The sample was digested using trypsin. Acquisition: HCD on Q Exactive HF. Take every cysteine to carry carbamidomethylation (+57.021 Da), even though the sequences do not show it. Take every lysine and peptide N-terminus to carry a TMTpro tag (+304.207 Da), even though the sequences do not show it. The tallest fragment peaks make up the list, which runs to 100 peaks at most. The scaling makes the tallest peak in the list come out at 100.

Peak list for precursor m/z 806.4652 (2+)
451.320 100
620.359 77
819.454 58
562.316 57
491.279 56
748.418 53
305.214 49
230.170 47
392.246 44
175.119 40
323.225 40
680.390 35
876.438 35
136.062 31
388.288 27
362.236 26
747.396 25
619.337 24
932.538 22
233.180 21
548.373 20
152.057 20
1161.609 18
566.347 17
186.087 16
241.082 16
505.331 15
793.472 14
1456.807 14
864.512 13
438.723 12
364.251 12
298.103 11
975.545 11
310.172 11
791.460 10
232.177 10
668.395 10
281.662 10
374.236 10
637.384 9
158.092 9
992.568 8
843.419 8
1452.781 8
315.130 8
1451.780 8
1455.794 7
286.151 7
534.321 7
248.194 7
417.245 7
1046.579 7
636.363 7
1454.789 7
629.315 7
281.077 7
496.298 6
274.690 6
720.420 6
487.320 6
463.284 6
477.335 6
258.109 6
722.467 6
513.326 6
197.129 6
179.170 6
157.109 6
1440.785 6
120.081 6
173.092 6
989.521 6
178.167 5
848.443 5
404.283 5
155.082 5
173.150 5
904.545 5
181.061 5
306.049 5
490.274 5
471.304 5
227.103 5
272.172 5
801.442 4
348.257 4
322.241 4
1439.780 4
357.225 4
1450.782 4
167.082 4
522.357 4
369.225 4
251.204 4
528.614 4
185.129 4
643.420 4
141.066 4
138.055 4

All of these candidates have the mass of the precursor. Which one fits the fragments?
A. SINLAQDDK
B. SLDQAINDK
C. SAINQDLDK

SLDQAINDK, candidate B. Matched b and y ions per candidate: 6 for A, 14 for B and 6 for C.

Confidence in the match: confident, 99%
Identified fragments: 305.21: tag ion, 315.13: DQA internal, 364.25: a1+, 392.25: b1+, 451.32: y1+, 477.34: a2+, 487.32: b2-H2O+, 505.33: b2+, 566.35: y2+, 620.36: b3+, 680.39: y3+, 720.42: a4+, 748.42: b4+, 791.46: a5+, 793.47: y4+, 801.44: b5-H2O+, 819.45: b5+, 864.51: y5+, 904.55: a6+, 932.54: b6+, 975.55: y6-NH3+, 992.57: y6+, 1046.58: b7+, 1161.61: b8+